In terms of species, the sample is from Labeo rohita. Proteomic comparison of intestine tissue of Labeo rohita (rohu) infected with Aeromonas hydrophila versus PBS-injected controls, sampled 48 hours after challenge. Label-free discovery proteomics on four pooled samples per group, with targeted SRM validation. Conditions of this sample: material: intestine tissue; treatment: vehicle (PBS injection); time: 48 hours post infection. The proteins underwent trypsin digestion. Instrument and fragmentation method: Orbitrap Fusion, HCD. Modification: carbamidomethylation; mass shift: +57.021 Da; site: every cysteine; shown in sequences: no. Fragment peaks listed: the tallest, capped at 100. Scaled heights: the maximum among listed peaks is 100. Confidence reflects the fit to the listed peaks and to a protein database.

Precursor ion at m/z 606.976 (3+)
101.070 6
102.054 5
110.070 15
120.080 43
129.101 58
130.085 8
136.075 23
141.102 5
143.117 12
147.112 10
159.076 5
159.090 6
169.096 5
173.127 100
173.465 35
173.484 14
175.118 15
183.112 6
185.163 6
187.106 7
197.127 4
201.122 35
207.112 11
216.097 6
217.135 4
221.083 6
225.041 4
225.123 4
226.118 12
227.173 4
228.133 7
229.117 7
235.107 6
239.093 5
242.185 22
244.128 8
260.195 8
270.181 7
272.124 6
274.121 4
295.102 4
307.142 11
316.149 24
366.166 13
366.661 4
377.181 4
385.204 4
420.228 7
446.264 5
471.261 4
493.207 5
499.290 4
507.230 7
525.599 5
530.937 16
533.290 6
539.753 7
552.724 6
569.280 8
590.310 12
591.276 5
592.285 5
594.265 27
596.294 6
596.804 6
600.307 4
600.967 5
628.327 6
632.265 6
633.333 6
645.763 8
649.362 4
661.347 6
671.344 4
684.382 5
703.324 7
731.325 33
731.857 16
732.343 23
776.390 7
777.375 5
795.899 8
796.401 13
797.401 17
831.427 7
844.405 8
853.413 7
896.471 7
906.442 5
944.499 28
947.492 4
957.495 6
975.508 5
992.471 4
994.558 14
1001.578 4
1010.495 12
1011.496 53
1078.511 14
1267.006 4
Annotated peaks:
175.118,y1 +R
507.230,y4 +NSM
594.265,y5 +S
731.325,y6 +H
366.166,y6^2
844.405,y7 +I
1078.511,y9 +SF
539.753,y9^2
596.294,y10^2 +I
731.857,y13^2 +GDV
795.899,y14^2 +K
530.937,y14^3
853.413,y15^2 +D
569.280,y15^3
229.117,b2 +LD
628.327,b6
975.508,b9 +ISF
957.495,b9-H2O
201.122,a2
600.967,prec-H2O^3
272.124,int. GDV
385.204,int. GDVI
110.070,Imm-H
120.080,Imm-F
796.401,y14^2 iso1
Peptide candidates:
1) LDKGDVISFIHSNSMR (0.99)
Elemental formula: C78H127N23O25S | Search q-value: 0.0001 | From protein: Protein disulfide-isomerase (H4Q32_005533, A0ABQ8N100) | Residues: 264-279 | Order not shown by the fragments: G4-V6, S8-F9, N13-M15